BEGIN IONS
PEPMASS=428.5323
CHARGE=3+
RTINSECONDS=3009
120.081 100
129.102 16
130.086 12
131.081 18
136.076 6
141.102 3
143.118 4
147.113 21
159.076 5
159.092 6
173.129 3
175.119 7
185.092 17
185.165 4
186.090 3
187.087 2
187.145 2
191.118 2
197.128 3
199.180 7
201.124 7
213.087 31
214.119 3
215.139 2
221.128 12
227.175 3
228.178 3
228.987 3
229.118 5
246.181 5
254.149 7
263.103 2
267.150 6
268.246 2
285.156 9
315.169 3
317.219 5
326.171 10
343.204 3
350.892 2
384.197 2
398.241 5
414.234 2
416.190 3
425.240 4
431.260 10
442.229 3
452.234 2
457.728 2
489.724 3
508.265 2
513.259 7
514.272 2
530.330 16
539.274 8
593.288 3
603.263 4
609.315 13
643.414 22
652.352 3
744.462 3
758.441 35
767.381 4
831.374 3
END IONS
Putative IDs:
- SAFFDLSHM(ox)GR | 98%
Modified residues: oxidation on M9
Elemental formula: C56H82N16O17S
Theoretical neutral mass: 1282.5765 Da
Mass error: -1.1 ppm
Matched intensity: 29%
Backbone bonds with an ion: 5 of 10
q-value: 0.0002
Observed mass: 1282.575 Da
Stretches of unproven order: S1-A2, D5-L6, S7-G10
Peaks accounted for:
| m/z | ion |
|---|---|
| 120.081 | immonium F |
| 131.081 | a2 |
| 159.076 | b2 |
| 175.119 | y1 |
| 416.190 | y7 2+ |
| 452.234 | y4-CH4SO |
| 457.728 | y8-CH4SO 2+ |
| 489.724 | y8 2+ |
| 603.263 | y5 |
| 652.352 | y6-CH4SO |
| 767.381 | y7-CH4SO |
| 831.374 | y7 |

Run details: enzyme=trypsin. The instrument in this experiment was Orbitrap Exploris 480; ions were fragmented by HCD.